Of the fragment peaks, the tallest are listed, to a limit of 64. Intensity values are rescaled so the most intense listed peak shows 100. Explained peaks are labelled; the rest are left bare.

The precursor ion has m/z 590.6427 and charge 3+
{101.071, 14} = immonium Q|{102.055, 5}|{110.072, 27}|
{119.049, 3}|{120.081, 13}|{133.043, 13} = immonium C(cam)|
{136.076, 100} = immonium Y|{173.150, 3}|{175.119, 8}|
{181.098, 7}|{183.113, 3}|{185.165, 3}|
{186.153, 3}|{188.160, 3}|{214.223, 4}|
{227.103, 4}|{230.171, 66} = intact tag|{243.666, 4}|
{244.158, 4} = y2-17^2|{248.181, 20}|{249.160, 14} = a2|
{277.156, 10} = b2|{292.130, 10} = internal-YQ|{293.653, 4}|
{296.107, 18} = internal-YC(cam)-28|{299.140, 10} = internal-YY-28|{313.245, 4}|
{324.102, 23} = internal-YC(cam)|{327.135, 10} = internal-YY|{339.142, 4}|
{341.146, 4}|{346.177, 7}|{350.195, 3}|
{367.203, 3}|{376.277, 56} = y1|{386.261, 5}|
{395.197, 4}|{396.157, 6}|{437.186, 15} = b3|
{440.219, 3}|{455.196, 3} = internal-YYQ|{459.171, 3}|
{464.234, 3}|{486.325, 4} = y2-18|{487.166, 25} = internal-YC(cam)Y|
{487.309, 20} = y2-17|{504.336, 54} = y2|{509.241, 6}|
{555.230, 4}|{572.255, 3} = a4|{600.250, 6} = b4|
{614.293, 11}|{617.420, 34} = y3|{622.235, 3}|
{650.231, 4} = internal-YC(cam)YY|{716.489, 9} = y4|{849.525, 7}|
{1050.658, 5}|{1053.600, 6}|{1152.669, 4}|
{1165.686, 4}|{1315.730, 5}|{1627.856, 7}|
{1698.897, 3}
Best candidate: LYC(cam)YYYQVLQK(tmt)
Chance of being right: 0.99
Precursor mass error: +0.1 ppm | Protein: Protein O-glucosyltransferase 3 (POGLUT3, Q7Z4H8) | Position in protein: 457-467 | Stretches of unproven order: L1-Y2, Y5-Q7

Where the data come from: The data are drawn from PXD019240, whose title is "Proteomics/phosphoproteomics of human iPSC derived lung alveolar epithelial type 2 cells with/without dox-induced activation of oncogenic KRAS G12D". Taxon: Homo sapiens. Conditions of this sample: strain: iPSC line with NKX2-1 GFP and SFTPC tdTomato reporters; material: iPSC-derived alveolar epithelial type 2 cells; genotype: doxycycline-inducible KRAS G12D in AAVS1; extract: whole proteome; tmt mix: doxycycline vs vehicle. Peptides were generated by digestion with trypsin. The measurements were made on Q Exactive HF-X. The software merged each recognised isotope cluster into one peak at charge 1.